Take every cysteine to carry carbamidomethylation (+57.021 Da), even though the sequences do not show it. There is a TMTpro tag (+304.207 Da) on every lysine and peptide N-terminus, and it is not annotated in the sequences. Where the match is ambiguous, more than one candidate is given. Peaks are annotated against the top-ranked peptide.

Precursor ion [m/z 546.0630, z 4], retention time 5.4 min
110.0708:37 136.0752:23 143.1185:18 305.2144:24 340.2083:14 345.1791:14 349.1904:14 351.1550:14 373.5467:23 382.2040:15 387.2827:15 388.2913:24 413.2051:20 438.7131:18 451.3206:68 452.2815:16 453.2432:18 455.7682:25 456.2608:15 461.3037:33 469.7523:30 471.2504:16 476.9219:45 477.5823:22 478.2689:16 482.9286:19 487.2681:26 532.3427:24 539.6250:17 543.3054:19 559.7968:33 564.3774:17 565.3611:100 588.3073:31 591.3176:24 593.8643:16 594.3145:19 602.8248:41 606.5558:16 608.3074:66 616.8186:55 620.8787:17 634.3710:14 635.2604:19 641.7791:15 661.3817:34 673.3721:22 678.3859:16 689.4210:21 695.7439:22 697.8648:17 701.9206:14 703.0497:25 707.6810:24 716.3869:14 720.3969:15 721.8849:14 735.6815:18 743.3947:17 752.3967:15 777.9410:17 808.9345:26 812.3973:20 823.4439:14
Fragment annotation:
451.32 → y1
565.36 → y2
532.34 → b2
661.38 → b3
478.27 → b5 2+
559.80 → b6 2+
588.31 → b7 2+
616.82 → b8 2+
673.37 → b9 2+
482.93 → b10 3+
752.40 → b11 2+
808.93 → b12 2+
539.63 → b12 3+
469.75 → b5-NH3 2+
608.31 → b8-NH3 2+
743.39 → b11-H2O 2+
110.07 → immonium H
136.08 → immonium Y
305.21 → cleaved tag
Candidate peptides:
1. LNER[Deamidated]HYGGLTGLNK | 0.30
2. LN[Deamidated]ERHYGGLTGLNK | 0.15
Observed mass: 2180.223 Da

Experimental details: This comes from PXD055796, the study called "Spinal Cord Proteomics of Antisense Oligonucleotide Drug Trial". Sample species: Homo sapiens. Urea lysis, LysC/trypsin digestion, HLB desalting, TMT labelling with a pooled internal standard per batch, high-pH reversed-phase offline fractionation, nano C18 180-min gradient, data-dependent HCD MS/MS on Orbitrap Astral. The proteins had been digested by trypsin. For these measurements the instrument was Orbitrap Astral and fragmentation was done by HCD.